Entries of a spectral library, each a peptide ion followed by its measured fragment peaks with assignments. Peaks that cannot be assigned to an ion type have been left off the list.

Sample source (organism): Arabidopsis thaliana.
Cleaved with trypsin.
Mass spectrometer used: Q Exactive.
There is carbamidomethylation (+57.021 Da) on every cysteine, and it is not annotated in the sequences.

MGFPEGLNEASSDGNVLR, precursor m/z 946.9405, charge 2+
175.118: 34 [y(1)+]
189.069: 10 [b(2)+]
199.107: 26 [internal-PE-CO]
227.102: 45 [internal-PE]
284.123: 56 [internal-PEG]
288.202: 10 [y(2)+]
336.137: 9 [b(3)+]
397.207: 12 [internal-PEGL]
511.252: 5 [internal-PEGLN]
558.335: 100 [y(5)+]
673.358: 3 [y(6)+]
760.388: 19 [y(7)+]
779.375: 17 [y(15)++]
847.428: 61 [y(8)+]
918.464: 82 [y(9)+]
1029.492: 9 [y(10)-H2O+]
1047.507: 39 [y(10)+]
1144.534: 7 [y(11)-NH3+]
1161.546: 86 [y(11)+]
1274.626: 10 [y(12)+]
1331.659: 66 [y(13)+]
1443.681: 3 [y(14)-NH3+]
1460.696: 26 [y(14)+]
1557.742: 38 [y(15)+]
Certainty: confident, 99%

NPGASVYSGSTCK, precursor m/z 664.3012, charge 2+
129.102: 78 [y(1)-H2O+]
130.086: 15 [y(1)-NH3+]
136.076: 65 [Y immonium]
147.113: 34 [y(1)+]
155.081: 43 [internal-PG]
184.108: 18 [a(2)+]
195.077: 68 [b(2)-NH3+]
212.103: 73 [b(2)+]
226.118: 45 [internal-PGA]
252.097: 43 [b(3)-NH3+]
262.087: 4 [internal-TC]
269.125: 19 [b(3)+]
307.143: 62 [y(2)+]
313.151: 9 [internal-PGAS]
315.166: 4 [internal-GASV]
323.136: 22 [b(4)-NH3+]
340.161: 4 [b(4)+]
408.189: 29 [y(3)+]
410.167: 10 [b(5)-NH3+]
552.245: 37 [y(5)+]
639.278: 78 [y(6)+]
784.332: 8 [y(7)-H2O+]
802.336: 100 [y(7)+]
901.397: 28 [y(8)+]
988.451: 32 [y(9)+]
1059.466: 14 [y(10)+]
1116.494: 26 [y(11)+]
Certainty: confident, 99%

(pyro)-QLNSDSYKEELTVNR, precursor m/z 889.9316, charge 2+
136.075: 8 [Y immonium]
175.119: 18 [y(1)+]
197.129: 17 [a(2)+]
202.082: 5 [internal-NS]
225.123: 11 [b(2)+]
272.136: 8 [y(2)-NH3+]
289.163: 14 [y(2)+]
339.167: 49 [b(3)+]
388.230: 10 [y(3)+]
398.204: 4 [a(4)+]
408.185: 7 [b(4)-H2O+]
426.198: 21 [b(4)+]
489.278: 35 [y(4)+]
494.770: 12 [y(8)++]
523.215: 5 [b(5)-H2O+]
541.227: 7 [b(5)+]
602.362: 35 [y(5)+]
610.248: 12 [b(6)-H2O+]
619.822: 2 [y(10)++]
628.258: 13 [b(6)+]
731.404: 44 [y(6)+]
842.440: 8 [y(7)-H2O+]
860.445: 100 [y(7)+]
880.933: 5 [precursor-H2O++]
881.438: 8 [precursor-H2O++ 13C]
988.542: 69 [y(8)+]
1048.461: 2 [b(9)+]
1151.599: 27 [y(9)+]
1238.640: 32 [y(10)+]
1353.668: 8 [y(11)+]
1440.695: 5 [y(12)+]
Certainty: confident, 99%

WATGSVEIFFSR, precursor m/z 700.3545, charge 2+
102.056: 17 [E immonium]
112.088: 2 [R-NH3 immonium]
120.081: 100 [F immonium]
159.078: 5 [internal-TG]
159.092: 71 [W immonium]
159.112: 5 [internal-SV-CO]
175.119: 44 [y(1)+]
187.108: 5 [internal-SV]
201.123: 18 [internal-VE-CO]
229.119: 4 [internal-VE]
230.130: 20 [a(2)+]
245.127: 2 [y(2)-NH3+]
258.124: 11 [b(2)+]
409.223: 2 [y(3)+]
556.287: 14 [y(4)+]
669.374: 15 [y(5)+]
798.419: 21 [y(6)+]
897.483: 10 [y(7)+]
984.508: 8 [y(8)+]
1041.541: 17 [y(9)+]
1142.588: 31 [y(10)+]
1213.617: 14 [y(11)+]
Certainty: confident, 99%